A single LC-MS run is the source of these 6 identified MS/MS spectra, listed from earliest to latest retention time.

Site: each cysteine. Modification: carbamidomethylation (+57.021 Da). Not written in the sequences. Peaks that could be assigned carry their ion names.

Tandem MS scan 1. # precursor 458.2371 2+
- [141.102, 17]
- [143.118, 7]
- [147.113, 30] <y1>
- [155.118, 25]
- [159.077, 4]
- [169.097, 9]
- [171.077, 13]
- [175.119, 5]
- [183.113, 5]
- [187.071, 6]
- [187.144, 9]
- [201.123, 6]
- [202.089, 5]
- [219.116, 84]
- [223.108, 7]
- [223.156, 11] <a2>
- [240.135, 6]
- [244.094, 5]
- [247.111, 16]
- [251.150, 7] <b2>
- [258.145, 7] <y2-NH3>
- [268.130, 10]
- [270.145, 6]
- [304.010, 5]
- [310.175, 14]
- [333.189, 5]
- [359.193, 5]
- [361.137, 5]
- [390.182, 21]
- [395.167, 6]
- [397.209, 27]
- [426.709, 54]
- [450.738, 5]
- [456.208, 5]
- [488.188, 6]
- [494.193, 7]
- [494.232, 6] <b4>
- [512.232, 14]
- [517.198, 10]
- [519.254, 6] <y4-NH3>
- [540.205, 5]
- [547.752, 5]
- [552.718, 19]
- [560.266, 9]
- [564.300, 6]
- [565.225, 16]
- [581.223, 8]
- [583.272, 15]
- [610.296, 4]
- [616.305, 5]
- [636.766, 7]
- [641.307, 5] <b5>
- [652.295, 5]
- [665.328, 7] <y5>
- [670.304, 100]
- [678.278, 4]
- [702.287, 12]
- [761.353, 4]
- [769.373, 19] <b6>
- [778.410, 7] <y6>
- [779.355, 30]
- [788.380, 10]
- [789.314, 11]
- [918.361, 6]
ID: HIENFQK
P(correct): 0.90
Modified residues: none
Precursor error: -1.5 ppm
Observed mass: 914.460 Da
Residues the ladder does not order: E3-N4

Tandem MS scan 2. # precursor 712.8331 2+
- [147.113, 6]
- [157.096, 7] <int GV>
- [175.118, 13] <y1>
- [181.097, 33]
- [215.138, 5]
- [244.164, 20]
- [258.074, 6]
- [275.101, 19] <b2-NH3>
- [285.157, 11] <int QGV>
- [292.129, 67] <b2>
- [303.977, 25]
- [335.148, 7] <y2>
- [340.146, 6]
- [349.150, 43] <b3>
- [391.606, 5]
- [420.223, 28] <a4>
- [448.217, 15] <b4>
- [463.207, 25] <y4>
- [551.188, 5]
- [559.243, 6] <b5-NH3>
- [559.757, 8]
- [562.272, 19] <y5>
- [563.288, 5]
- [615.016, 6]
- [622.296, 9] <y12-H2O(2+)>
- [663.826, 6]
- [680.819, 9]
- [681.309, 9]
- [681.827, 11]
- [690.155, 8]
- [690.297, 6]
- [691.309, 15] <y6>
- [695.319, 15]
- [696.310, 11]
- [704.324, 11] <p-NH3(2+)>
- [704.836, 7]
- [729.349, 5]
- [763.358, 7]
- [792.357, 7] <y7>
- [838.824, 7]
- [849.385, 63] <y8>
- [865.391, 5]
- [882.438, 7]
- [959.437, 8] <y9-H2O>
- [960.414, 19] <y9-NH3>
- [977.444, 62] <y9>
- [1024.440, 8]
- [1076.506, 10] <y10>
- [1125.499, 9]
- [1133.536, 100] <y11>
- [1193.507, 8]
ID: YQGVQGTEVGACR
P(correct): 0.99
Modified residues: only the fixed ones
Precursor error: +0.2 ppm
Observed mass: 1423.652 Da
Residues the ladder does not order: Y1-Q2, G10-A11

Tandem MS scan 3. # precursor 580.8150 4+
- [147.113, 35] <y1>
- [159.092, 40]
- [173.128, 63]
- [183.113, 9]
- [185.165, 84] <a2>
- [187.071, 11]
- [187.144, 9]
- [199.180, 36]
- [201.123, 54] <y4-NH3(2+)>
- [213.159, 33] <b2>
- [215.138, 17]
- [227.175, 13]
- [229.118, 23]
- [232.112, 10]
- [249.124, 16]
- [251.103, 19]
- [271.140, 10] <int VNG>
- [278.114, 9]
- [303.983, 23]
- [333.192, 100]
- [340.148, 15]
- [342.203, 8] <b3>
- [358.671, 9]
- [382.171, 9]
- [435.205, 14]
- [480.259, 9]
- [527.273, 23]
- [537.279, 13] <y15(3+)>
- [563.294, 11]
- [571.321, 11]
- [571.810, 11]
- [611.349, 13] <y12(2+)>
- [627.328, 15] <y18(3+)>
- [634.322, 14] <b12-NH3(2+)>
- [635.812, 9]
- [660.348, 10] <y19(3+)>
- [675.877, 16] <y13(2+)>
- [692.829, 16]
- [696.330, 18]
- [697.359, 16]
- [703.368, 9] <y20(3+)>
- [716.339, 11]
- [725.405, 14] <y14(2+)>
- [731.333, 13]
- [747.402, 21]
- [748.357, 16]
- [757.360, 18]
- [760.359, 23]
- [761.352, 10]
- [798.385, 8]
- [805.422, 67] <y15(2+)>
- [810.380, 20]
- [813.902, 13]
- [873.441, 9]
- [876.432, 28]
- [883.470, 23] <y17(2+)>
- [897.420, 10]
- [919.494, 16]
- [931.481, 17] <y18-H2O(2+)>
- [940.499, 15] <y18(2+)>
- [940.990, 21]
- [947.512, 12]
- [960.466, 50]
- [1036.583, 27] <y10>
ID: IVEVNGVCVEGKPHGEVVSAIK
P(correct): 0.90
Modified residues: only the fixed ones
Precursor error: +2.3 ppm
Observed mass: 2319.231 Da
Residues the ladder does not order: I1-V2, G6-V7, G11-K12, P13-I21

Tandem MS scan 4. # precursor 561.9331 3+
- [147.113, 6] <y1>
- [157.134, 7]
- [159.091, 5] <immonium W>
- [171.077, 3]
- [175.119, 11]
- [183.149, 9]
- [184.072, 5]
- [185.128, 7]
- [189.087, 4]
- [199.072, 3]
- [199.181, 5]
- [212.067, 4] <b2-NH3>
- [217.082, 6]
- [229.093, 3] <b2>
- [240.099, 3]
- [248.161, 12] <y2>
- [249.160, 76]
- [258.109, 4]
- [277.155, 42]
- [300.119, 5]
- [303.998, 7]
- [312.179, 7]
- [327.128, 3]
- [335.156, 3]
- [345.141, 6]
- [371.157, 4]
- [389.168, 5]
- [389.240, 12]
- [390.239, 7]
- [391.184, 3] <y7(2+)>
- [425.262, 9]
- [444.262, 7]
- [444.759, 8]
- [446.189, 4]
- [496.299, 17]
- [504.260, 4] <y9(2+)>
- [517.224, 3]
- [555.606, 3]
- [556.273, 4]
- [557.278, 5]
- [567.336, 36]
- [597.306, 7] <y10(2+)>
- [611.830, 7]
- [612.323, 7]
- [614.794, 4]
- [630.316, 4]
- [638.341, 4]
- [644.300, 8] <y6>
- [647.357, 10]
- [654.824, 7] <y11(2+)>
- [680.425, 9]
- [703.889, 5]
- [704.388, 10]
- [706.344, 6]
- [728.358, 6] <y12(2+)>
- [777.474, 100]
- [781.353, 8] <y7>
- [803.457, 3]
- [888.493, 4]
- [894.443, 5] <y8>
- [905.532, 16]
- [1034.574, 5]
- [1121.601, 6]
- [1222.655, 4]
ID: NNFDWLLHGSHDTK
P(correct): 0.90
Modified residues: none
Precursor error: -1.6 ppm
Observed mass: 1682.777 Da
Residues the ladder does not order: G9-D12

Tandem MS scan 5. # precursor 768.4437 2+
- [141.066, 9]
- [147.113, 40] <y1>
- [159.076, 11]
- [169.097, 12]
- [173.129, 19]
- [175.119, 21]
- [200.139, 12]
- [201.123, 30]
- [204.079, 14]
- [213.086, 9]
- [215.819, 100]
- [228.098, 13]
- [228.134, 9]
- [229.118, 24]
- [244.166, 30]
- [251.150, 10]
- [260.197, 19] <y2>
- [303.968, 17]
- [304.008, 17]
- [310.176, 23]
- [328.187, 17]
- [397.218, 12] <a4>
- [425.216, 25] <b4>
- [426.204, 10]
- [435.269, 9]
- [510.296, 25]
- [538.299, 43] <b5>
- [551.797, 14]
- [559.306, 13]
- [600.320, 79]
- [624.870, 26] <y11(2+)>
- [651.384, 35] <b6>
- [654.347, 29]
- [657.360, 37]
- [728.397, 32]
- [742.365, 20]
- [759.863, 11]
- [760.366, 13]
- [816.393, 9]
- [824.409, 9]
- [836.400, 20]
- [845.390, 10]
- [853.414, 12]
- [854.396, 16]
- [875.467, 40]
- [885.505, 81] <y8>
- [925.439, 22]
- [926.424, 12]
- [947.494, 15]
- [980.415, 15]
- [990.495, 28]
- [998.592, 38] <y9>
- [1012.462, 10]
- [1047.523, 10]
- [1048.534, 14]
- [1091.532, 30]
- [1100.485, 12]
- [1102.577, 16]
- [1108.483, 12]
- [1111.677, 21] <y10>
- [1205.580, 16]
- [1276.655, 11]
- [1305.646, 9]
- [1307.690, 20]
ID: SSLHLIPDNVSLLK
P(correct): 0.90
Modified residues: none
Precursor error: +0.6 ppm
Observed mass: 1534.873 Da
Residues the ladder does not order: S1-L3, P7-L12
Probably mixed in: GTSVDGHSLASSNTDFAFSLYK/3 at m/z 768.70, with b2 159.076, y2 310.176, y4 510.296, y5 657.360, y6 728.397, b9 854.396, y7 875.467, b10 925.439, y8 990.495, y10 1205.580

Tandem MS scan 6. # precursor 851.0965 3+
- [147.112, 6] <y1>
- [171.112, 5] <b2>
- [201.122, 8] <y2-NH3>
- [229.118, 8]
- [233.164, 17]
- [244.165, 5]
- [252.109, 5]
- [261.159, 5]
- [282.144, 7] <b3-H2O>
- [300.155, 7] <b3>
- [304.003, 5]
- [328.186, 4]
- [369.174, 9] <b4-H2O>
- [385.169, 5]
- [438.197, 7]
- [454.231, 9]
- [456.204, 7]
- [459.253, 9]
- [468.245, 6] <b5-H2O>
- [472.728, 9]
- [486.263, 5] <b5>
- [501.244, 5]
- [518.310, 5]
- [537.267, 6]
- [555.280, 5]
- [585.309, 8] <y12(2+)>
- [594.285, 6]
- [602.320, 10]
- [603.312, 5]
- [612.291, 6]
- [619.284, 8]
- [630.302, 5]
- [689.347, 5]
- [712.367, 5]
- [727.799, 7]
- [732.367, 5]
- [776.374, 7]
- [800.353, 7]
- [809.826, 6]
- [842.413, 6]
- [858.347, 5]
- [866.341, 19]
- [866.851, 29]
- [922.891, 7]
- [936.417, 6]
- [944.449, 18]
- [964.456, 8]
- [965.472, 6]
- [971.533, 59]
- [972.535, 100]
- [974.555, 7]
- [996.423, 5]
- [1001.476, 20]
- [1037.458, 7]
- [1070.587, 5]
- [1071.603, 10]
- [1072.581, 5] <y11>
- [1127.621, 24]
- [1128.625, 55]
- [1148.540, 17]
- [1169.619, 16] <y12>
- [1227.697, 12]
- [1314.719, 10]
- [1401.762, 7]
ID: AVESVVTSPWYYPATDLAQSPAAK
P(correct): 0.90
Modified residues: none
Precursor error: +1.4 ppm
Observed mass: 2550.268 Da
Residues the ladder does not order: A1-V2, S4-V5, V6-Y12, A14-A23

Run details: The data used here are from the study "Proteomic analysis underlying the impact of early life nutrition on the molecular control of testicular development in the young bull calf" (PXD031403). This one is from Bos taurus. Testis tissue homogenized, digested with PreOmics iST kit; label-free DDA on Q Exactive HF-X with M-Class UPLC, C18 column, 85 min gradient. Experimental condition: material: testes parenchyma. Protease used: trypsin. Fragmentation mode: HCD.